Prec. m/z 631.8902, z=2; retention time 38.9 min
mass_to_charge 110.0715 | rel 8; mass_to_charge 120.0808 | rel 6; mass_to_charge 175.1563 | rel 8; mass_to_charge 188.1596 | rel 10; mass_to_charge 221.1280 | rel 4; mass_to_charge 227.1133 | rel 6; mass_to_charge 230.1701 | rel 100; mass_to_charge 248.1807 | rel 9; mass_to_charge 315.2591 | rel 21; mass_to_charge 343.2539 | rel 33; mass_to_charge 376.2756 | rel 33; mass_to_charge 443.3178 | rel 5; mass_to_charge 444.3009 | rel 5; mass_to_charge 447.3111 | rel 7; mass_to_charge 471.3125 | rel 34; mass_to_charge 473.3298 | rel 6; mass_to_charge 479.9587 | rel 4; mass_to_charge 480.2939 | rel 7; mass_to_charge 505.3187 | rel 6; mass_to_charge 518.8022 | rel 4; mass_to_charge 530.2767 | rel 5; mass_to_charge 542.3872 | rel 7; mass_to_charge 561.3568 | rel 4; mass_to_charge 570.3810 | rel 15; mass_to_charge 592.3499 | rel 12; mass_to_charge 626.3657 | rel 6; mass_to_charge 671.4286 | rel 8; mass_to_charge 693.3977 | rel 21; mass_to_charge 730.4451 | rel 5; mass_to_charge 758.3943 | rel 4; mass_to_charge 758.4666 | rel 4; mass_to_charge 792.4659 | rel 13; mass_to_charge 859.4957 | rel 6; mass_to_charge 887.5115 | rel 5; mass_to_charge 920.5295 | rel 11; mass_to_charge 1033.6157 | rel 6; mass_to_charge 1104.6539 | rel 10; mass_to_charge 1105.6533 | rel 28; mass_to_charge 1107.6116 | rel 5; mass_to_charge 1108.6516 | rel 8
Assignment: [+229.1629]-LQVTSEK[+229.1629], probability 99%
PTMs: a TMT 6/10/11-plex tag on the N-terminus and a TMT 6/10/11-plex tag on K7
Formula: C50[13C]8H101N11[15N]2O17
Precursor mass error: +0.9 ppm
Matched intensity: 66%
Cleavages seen: 6 of 6
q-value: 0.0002
Residues the ladder does not order: none
What each peak is:
mass_to_charge 110.0715 | rel 8 | id ?; mass_to_charge 120.0808 | rel 6 | id ?; mass_to_charge 175.1563 | rel 8 | id ?; mass_to_charge 188.1596 | rel 10 | id ?; mass_to_charge 221.1280 | rel 4 | id ?; mass_to_charge 227.1133 | rel 6 | id ?; mass_to_charge 230.1701 | rel 100 | id tag ion; mass_to_charge 248.1807 | rel 9 | id ?; mass_to_charge 315.2591 | rel 21 | id a1; mass_to_charge 343.2539 | rel 33 | id b1; mass_to_charge 376.2756 | rel 33 | id y1; mass_to_charge 443.3178 | rel 5 | id a2; mass_to_charge 444.3009 | rel 5 | id ?; mass_to_charge 447.3111 | rel 7 | id ?; mass_to_charge 471.3125 | rel 34 | id b2; mass_to_charge 473.3298 | rel 6 | id ?; mass_to_charge 479.9587 | rel 4 | id ?; mass_to_charge 480.2939 | rel 7 | id ?; mass_to_charge 505.3187 | rel 6 | id y2; mass_to_charge 518.8022 | rel 4 | id ?; mass_to_charge 530.2767 | rel 5 | id ?; mass_to_charge 542.3872 | rel 7 | id a3; mass_to_charge 561.3568 | rel 4 | id ?; mass_to_charge 570.3810 | rel 15 | id b3; mass_to_charge 592.3499 | rel 12 | id y3; mass_to_charge 626.3657 | rel 6 | id ?; mass_to_charge 671.4286 | rel 8 | id b4; mass_to_charge 693.3977 | rel 21 | id y4; mass_to_charge 730.4451 | rel 5 | id ?; mass_to_charge 758.3943 | rel 4 | id ?; mass_to_charge 758.4666 | rel 4 | id b5; mass_to_charge 792.4659 | rel 13 | id y5; mass_to_charge 859.4957 | rel 6 | id ?; mass_to_charge 887.5115 | rel 5 | id b6; mass_to_charge 920.5295 | rel 11 | id y6; mass_to_charge 1033.6157 | rel 6 | id ?; mass_to_charge 1104.6539 | rel 10 | id ?; mass_to_charge 1105.6533 | rel 28 | id ?; mass_to_charge 1107.6116 | rel 5 | id ?; mass_to_charge 1108.6516 | rel 8 | id ?

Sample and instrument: Protein cleavage by trypsin.